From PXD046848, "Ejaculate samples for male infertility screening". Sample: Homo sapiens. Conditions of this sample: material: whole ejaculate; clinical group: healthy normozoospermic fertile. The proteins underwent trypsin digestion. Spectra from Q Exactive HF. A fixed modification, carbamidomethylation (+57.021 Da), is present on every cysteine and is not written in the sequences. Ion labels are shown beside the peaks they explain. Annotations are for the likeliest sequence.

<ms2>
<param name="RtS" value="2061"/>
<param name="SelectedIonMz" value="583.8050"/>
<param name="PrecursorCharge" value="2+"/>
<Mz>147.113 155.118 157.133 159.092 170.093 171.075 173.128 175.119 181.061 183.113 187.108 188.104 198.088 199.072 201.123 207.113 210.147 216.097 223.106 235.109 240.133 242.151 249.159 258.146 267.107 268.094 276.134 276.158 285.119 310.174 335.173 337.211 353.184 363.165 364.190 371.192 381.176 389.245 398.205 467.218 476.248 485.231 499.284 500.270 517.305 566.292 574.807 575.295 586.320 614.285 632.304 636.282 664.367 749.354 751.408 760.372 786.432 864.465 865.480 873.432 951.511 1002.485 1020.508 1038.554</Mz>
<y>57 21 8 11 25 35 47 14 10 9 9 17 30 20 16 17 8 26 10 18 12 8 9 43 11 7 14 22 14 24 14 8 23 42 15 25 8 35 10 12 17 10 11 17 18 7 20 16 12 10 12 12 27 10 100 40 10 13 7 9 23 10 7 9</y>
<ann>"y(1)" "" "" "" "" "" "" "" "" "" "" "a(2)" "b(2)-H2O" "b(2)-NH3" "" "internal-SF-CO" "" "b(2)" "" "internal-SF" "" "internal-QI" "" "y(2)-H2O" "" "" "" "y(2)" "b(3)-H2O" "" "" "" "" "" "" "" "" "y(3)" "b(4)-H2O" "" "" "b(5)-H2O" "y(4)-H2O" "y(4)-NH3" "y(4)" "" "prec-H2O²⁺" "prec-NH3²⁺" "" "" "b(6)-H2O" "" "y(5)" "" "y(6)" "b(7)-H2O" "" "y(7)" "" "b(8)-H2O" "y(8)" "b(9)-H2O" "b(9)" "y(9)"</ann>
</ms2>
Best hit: QSSISFQIEK (confidence 99%)
Mods: none; Formula: C51H83N13O18; Theoretical neutral mass: 1165.5979 Da; Intensity explained: 55%; Bonds covered: 9 of 9; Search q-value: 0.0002; Source protein: Semenogelin-2 (SEMG2, Q02383); Position in protein: 491-500; Observed mass: 1165.595 Da; Stretches of unproven order: none